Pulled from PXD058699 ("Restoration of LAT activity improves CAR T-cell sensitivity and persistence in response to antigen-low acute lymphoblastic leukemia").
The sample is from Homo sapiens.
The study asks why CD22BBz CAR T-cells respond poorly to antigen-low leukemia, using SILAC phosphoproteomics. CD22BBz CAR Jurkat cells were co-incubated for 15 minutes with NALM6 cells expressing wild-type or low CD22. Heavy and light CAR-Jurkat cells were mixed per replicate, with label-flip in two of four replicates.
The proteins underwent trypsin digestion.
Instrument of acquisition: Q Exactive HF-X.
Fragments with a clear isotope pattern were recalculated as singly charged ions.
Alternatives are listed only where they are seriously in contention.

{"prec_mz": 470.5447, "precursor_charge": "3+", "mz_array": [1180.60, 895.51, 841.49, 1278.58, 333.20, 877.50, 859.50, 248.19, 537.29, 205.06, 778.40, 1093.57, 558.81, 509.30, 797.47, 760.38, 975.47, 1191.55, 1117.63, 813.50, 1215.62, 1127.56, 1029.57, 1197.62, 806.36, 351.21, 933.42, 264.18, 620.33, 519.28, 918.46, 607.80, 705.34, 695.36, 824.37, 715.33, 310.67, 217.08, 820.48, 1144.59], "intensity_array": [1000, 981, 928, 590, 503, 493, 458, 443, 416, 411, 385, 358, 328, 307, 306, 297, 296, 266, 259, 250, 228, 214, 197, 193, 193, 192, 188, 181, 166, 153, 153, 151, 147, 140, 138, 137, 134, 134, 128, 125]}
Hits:
* MSSEGPPR(+6.02)M(+15.99)S(+79.97)PK(+4.03), probability 0.80
Fragment ions: 248.19 (y2); 918.46 (y7); 975.47 (y8); 1191.55 (y10); 1278.58 (y11); 820.48 (y7-H3PO4); 877.50 (y8-H3PO4); 1093.57 (y10-H3PO4); 1127.56 (y10-CH4SO); 1180.60 (y11-H3PO4)